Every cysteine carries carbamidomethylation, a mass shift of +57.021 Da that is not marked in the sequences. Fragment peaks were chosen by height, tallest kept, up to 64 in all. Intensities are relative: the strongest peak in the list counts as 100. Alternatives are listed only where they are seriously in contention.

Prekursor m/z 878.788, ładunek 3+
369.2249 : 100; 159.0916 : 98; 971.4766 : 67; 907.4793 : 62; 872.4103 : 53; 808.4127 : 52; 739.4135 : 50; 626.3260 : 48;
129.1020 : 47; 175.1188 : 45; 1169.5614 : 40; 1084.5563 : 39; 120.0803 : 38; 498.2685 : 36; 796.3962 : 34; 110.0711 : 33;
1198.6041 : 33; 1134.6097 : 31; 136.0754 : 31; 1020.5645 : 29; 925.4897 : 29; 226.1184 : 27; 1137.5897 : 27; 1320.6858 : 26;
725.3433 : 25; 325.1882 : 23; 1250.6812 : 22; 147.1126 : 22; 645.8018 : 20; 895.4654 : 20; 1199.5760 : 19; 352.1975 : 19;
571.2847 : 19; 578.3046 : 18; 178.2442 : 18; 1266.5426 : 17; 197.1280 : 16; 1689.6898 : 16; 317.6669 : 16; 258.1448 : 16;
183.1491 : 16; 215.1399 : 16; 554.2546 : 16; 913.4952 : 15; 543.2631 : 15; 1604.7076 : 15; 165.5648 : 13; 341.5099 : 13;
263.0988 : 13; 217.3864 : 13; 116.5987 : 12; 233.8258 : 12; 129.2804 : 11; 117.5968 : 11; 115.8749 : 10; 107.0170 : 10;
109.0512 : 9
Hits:
* VNKDNPQVIEIWNIVFM[Oxidation]QFQR: 0.99
Modified residues: oxidation on M17
Formula: C120H184N32O33S
Calculated monoisotopic mass: 2633.3424 Da
Cleavages seen: 12 of 20
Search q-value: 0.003
From protein: Alanine--tRNA ligase (alaS, A0AAD1BIR5)
Residues: 215-235
Specificity: one end was not made by the enzyme
Residues whose order the peaks leave open: V1-N5, P6-Q7, I9-E10, Q18-Q20
Explained peaks: 120.0803 F immonium | 159.0916 W immonium | 175.1188 y1 | 325.1882 b3-NH3 | 554.2546 b5-NH3 | 571.2847 b5 | 578.3046 y4 | 725.3433 y5 | 796.3962 b7 | 808.4127 y6-CH4SO | 872.4103 y6 | 895.4654 b8 | 907.4793 y7-CH4SO | 971.4766 y7 | 1020.5645 y8-CH4SO | 1084.5563 y8 | 1134.6097 y9-CH4SO | 1137.5897 b10 | 1198.6041 y9 | 1250.6812 b11 | 1320.6858 y10-CH4SO

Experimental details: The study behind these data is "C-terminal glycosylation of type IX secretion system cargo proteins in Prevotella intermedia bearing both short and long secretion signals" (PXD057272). The sample was taken from Prevotella intermedia ATCC 25611 = DSM 20706. Conditions of this sample: strain: ATCC 25611; medium: brain-heart infusion and tryptic soy broth with hemin, vitamin K and cysteine; time: 24 h growth. The sample was digested using trypsin. Instrument: Orbitrap Fusion Lumos.